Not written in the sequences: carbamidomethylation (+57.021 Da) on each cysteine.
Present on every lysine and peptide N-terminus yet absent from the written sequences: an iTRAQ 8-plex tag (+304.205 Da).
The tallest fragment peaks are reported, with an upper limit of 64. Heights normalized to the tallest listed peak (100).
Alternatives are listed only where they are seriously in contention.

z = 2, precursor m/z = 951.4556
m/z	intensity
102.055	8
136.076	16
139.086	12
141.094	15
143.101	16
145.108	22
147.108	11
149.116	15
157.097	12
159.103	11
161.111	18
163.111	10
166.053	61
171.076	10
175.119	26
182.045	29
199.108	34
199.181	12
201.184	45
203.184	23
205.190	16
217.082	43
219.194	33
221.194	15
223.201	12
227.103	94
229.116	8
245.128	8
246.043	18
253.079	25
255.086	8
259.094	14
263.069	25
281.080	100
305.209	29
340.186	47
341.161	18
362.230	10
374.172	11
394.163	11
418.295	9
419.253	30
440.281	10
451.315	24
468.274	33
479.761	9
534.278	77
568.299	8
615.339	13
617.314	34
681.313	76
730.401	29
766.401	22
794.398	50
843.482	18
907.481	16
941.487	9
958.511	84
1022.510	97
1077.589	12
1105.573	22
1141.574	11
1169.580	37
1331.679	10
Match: NDM(+15.99)IIDFPELIDM(+15.99) [confident]
Modifications: oxidation on M3 and oxidation on M13
Theoretical neutral mass: 1900.9105 Da
Intensity explained: 57%
Backbone bonds with an ion: 10 of 12
Source protein: Uncharacterized protein (PHATRDRAFT_32071, B7FQ47)
Residues: 287-299
Neutral mass: 1900.897 Da
Order not shown by the fragments: P8-L10
Fragment assignments: y1 = 166.053; y2 = 281.080; y3 = 394.163; b1 = 419.253; b2 = 534.278; b3 = 681.313; b4 = 794.398; b5 = 907.481; b6 = 1022.510; b7 = 1169.580; y2-CH4SO = 217.082; y2-H2O = 263.069; b3-CH4SO = 617.314; b4-CH4SO = 730.401; b5-CH4SO = 843.482; b6-CH4SO = 958.511; b7-CH4SO = 1105.573; b9-CH4SO = 1331.679; a4 = 766.401; a7 = 1141.574; internal-PEL = 340.186; internal-FPE = 374.172; internal-PELID = 568.299; Imm-E = 102.055; cleaved tag = 305.209

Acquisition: The sample originates from Phaeodactylum tricornutum. The sample: material: cells. Cleavage enzyme: trypsin. The measurements were made on LTQ Orbitrap Velos.